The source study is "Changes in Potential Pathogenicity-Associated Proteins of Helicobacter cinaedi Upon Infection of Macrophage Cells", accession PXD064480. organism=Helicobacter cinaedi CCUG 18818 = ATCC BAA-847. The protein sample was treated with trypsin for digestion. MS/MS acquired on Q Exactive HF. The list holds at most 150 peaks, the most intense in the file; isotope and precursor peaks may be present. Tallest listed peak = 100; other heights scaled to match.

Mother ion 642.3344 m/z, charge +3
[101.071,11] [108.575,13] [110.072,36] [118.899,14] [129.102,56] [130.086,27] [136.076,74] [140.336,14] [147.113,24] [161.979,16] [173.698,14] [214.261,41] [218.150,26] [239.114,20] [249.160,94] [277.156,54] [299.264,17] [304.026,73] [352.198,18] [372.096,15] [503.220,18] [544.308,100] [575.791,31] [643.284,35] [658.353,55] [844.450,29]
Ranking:
- IYLHTHSTQSVNPTQAK, probability 90%
PTMs: none
Calculated monoisotopic mass: 1923.9803 Da
Share of listed intensity explained: 71%
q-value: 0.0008
Taxon: Helicobacter cinaedi
Observed mass: 1923.981 Da
Stretches of unproven order: I1-Y2, L3-Q9, S10-V11, P13-Q15
Matched peaks:
immonium Q: 101.071
immonium H: 110.072
y1-18: 129.102
y1-17: 130.086
immonium Y: 136.076
y1: 147.113
y2: 218.150
HT internal: 239.114
a2: 249.160
b2: 277.156
LHT internal: 352.198
y5: 544.308
b10-18^2+: 575.791
y6: 658.353
y8: 844.450